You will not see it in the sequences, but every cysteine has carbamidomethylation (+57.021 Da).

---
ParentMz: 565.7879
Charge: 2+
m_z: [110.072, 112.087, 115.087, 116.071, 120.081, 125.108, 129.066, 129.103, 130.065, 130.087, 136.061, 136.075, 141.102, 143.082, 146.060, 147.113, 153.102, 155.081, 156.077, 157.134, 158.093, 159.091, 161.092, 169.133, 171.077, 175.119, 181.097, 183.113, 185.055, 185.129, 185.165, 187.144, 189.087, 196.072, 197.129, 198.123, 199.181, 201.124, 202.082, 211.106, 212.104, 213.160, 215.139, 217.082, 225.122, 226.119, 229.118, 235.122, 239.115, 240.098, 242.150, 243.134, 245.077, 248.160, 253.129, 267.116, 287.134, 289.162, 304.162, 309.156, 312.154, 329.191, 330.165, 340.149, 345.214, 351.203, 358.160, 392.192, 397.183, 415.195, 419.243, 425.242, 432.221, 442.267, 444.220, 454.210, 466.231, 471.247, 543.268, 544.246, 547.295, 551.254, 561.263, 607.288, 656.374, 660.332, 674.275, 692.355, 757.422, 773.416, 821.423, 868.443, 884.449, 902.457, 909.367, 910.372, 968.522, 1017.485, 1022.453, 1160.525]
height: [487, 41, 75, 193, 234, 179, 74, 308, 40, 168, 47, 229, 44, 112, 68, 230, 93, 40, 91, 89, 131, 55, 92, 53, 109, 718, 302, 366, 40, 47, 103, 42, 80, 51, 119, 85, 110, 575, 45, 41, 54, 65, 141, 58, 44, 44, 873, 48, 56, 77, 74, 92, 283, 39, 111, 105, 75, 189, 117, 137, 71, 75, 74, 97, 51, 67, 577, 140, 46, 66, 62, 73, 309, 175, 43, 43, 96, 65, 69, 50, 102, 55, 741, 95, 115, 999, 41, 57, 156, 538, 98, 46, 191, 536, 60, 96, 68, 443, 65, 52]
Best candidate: LDELVEQER
Confidence in the match: confident, 99%
Elemental formula: C47H79N13O19; Error: -0.2 ppm; Share of listed intensity explained: 52%; Neutral mass: 1129.561 Da; Residues whose order the peaks leave open: none
Peak identities:
m/z 175.12: y1 +R
m/z 304.16: y2 +E
m/z 432.22: y3 +Q
m/z 561.26: y4 +E
m/z 660.33: y5 +V
m/z 773.42: y6 +L
m/z 902.46: y7 +E
m/z 1017.49: y8 +D
m/z 229.12: b2 +LD
m/z 358.16: b3 +E
m/z 471.25: b4 +L
m/z 158.09: y1-NH3
m/z 287.13: y2-NH3
m/z 415.20: y3-NH3
m/z 884.45: y7-H2O
m/z 211.11: b2-H2O
m/z 340.15: b3-H2O
m/z 201.12: a2
m/z 330.17: a3
m/z 185.17: int. LV-CO
m/z 213.16: int. LV
m/z 215.14: int. EL-CO
m/z 217.08: int. DE-CO
m/z 225.12: int. EL-H2O
m/z 243.13: int. EL
m/z 245.08: int. DE
m/z 112.09: Imm-R-NH3

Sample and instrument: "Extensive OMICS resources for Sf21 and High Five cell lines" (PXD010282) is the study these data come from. Species listed for the study: Spodoptera frugiperda and Trichoplusia ni. Experimental condition: strain: Sf21; material: cells; extract: tryptic peptides, high pH reversed-phase prefractionated; method: MaxQuant Andromeda peak list, HCD FTMS. Protease used: trypsin. Fragments with a clear isotope pattern were recalculated as singly charged ions.